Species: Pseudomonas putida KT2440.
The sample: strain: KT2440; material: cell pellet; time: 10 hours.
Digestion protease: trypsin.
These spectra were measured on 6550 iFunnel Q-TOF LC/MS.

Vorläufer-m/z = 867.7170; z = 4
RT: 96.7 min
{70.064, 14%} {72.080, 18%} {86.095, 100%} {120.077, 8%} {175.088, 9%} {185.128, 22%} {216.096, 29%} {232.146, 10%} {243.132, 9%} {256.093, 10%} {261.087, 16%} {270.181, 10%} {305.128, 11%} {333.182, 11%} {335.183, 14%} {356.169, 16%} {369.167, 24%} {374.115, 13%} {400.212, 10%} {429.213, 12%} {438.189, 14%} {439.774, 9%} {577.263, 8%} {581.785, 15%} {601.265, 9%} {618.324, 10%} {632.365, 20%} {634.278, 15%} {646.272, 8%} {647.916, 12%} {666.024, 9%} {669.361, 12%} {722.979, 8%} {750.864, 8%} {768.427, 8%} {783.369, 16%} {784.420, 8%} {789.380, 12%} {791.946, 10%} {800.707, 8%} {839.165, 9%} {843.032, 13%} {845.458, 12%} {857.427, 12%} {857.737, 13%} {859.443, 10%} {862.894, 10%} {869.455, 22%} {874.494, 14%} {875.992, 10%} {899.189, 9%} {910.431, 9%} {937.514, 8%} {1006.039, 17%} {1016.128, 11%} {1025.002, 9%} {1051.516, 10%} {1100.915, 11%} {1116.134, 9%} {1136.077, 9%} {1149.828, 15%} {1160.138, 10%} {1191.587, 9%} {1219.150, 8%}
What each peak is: [(333.182, "y3 +TGR"), (632.365, "y6 +SIV"), (874.494, "y8 +EI"), (261.087, "b2 +EM"), (669.361, "b6"), (791.946, "b14²⁺"), (1006.039, "b18²⁺"), (356.169, "b3-H2O"), (70.064, "P immonium"), (72.080, "V immonium"), (86.095, "L/I immonium")]
Likeliest peptide: EMLPVVNKPLIQYGVEEALDAGLNEISIVTGR, 60%